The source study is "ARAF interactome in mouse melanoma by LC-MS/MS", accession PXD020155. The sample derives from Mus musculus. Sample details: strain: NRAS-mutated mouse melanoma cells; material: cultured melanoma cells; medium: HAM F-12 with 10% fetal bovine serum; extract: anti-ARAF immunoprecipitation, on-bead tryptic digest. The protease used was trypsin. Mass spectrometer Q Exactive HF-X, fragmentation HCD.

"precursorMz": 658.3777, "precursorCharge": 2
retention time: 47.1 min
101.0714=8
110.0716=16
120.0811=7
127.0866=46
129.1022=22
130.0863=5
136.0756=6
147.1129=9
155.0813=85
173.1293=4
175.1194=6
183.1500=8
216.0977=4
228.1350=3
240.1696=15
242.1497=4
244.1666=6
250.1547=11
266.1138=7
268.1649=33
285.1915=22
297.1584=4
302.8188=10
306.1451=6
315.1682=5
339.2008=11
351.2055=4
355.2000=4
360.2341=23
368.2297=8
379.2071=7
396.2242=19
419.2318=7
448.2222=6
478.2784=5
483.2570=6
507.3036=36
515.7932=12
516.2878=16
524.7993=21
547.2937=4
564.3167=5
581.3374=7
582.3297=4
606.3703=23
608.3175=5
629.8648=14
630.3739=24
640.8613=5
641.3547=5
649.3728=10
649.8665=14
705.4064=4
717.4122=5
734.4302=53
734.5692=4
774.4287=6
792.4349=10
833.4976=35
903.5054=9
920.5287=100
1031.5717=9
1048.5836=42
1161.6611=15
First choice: GPLQSVQVFGRK [99%]
Molecular formula: C59H98N18O16; Theoretical neutral mass: 1314.7408 Da; Precursor mass error: +0.0 ppm; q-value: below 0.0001; Protein match: Small ribosomal subunit protein uS9 (Rps16, P14131); Position in protein: 5-16; Species: Mus musculus; Precursor neutral mass: 1314.741 Da; Order not shown by the fragments: G10-R11
Annotated peaks: {"y1": 147.11, "y3": 360.23, "y4": 507.30, "y5": 606.37, "y6": 734.43, "y7": 833.50, "y8": 920.53, "y9": 1048.58, "y9^2+": 524.80, "y10": 1161.66, "y10^2+": 581.34, "y11^2+": 629.86, "b2": 155.08, "b3": 268.16, "b4": 396.22, "b5": 483.26, "b6": 582.33, "y1-H2O": 129.10, "y1-NH3": 130.09, "y8-NH3": 903.51, "y9-NH3": 1031.57, "y9-H2O^2+": 515.79, "y9-NH3^2+": 516.29, "b3-H2O": 250.15, "b6-H2O": 564.32, "a2": 127.09, "a3": 240.17, "a4": 368.23, "p-H2O^2+": 649.37, "p-NH3^2+": 649.87, "int. QS": 216.10, "int. VQ": 228.14, "int. LQ": 242.15, "int. QSV": 315.17, "int. PLQ": 339.20, "immonium Q": 101.07, "immonium F": 120.08}